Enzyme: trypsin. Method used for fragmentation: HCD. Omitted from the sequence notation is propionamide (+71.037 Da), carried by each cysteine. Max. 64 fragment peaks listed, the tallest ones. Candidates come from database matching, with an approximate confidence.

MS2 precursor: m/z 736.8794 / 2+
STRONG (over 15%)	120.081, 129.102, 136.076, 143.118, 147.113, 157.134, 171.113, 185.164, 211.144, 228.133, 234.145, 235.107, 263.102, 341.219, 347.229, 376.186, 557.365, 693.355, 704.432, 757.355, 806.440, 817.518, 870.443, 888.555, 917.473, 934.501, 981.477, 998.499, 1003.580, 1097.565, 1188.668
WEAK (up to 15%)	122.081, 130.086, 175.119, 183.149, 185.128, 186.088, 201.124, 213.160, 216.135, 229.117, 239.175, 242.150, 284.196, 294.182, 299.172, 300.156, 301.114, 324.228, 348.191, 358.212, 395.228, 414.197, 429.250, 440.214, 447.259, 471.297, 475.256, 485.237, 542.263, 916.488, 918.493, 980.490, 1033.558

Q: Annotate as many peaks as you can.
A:
147.113,y1 +K
294.182,y2 +F
395.228,y3 +T
542.263,y4 +M(ox)
757.355,y6 +SQ
870.443,y7 +L
998.499,y8 +Q
1097.565,y9 +V
263.102,b2 +FD
376.186,b3 +L
475.256,b4 +V
129.102,y1-H2O
130.086,y1-NH3
693.355,y6-CH4SO
806.440,y7-CH4SO
934.501,y8-CH4SO
980.490,y8-H2O
981.477,y8-NH3
235.107,a2
348.191,a3
447.259,a4
341.219,internal LVQ
120.081,imm(F)

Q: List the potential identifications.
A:
1. FDLVQLSQM(ox)TFK (confidence 99%)

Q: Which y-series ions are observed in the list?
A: y1, y2, y3, y4, y6, y7, y8 and y9.

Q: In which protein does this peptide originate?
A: 1-deoxy-D-xylulose 5-phosphate reductoisomerase, apicoplastic (PANT1444_LOCUS19173, A0A7S0I114, Phaeocystis antarctica), residues 501 to 512.

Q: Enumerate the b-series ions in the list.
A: b2, b3 and b4.

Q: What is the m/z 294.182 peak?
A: The ion at m/z 294.182 is y2, corresponding to the last 2 residues (FK), charge 1+.